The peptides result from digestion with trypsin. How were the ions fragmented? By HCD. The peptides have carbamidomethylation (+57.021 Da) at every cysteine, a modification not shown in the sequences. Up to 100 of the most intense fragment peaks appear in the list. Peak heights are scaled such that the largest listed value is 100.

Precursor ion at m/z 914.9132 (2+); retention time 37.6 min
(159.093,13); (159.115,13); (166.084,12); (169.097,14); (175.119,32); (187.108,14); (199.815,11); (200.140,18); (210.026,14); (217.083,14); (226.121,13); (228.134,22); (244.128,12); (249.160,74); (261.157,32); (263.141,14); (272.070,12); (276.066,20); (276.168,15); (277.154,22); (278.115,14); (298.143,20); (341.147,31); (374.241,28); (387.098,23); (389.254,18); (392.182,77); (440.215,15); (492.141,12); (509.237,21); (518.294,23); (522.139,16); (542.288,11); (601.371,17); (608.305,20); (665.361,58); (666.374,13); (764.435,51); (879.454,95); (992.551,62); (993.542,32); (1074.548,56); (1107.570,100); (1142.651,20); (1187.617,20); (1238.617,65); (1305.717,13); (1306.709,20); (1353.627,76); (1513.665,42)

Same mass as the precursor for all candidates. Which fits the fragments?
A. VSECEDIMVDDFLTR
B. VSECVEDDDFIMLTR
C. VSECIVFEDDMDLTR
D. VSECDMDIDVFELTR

Option D: VSECDMDIDVFELTR. b and y ions matched: 6 for A, 6 for B, 6 for C and 13 for D.

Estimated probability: 99%
Peak assignments:
175.12 y_1
276.17 y_2
389.25 y_3
518.29 y_4
665.36 y_5
764.44 y_6
879.45 y_7
992.55 y_8
1107.57 y_9
1238.62 y_10
1353.63 y_11
1513.67 y_12
187.11 b_2
169.10 b_2-18
298.14 b_3-18
159.12 a_2
217.08 internal-SE
276.07 internal-CD
492.14 internal-SECD